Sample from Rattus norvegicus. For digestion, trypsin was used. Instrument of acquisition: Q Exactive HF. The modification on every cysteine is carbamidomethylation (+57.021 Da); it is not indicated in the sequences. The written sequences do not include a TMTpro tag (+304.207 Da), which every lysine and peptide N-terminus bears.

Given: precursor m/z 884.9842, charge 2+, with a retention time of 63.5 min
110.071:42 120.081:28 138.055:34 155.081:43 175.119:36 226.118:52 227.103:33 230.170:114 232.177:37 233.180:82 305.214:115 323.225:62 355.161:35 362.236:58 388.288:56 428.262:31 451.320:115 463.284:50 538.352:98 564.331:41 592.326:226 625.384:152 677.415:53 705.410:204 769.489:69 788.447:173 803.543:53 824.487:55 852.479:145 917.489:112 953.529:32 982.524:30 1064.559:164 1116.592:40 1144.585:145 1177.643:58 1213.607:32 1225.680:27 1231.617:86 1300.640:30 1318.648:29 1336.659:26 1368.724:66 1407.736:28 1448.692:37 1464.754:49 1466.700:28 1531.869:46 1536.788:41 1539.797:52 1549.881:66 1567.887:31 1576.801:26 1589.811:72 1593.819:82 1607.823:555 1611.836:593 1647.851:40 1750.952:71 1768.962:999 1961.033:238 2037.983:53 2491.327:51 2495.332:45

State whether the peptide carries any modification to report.
No.

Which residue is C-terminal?
K, lysine.

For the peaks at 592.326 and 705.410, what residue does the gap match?
They sit 113.084 apart, and that matches leucine or isoleucine (L/I) (residue mass 113.084).

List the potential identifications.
{"GTEIFEYSSK": "99%"}

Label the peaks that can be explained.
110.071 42 n/a
120.081 28 Imm-F
138.055 34 n/a
155.081 43 n/a
175.119 36 n/a
226.118 52 n/a
227.103 33 n/a
230.170 114 n/a
232.177 37 n/a
233.180 82 n/a
305.214 115 whole tag
323.225 62 n/a
355.161 35 n/a
362.236 58 b1
388.288 56 n/a
428.262 31 n/a
451.320 115 y1
463.284 50 b2
538.352 98 y2
564.331 41 a3
592.326 226 b3
625.384 152 y3
677.415 53 a4
705.410 204 b4
769.489 69 n/a
788.447 173 y4
803.543 53 n/a
824.487 55 a5
852.479 145 b5
917.489 112 y5
953.529 32 n/a
982.524 30 n/a
1064.559 164 y6
1116.592 40 a7
1144.585 145 b7
1177.643 58 y7
1213.607 32 b8-H2O
1225.680 27 n/a
1231.617 86 b8
1300.640 30 b9-H2O
1318.648 29 b9
1336.659 26 n/a
1368.724 66 n/a
1407.736 28 y9
1448.692 37 n/a
1464.754 49 n/a
1466.700 28 n/a
1531.869 46 n/a
1536.788 41 n/a
1539.797 52 n/a
1549.881 66 n/a
1567.887 31 n/a
1576.801 26 n/a
1589.811 72 n/a
1593.819 82 n/a
1607.823 555 n/a
1611.836 593 n/a
1647.851 40 n/a
1750.952 71 n/a
1768.962 999 prec
1961.033 238 n/a
2037.983 53 n/a
2491.327 51 n/a
2495.332 45 n/a

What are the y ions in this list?
y1, y2, y3, y4, y5, y6, y7 and y9.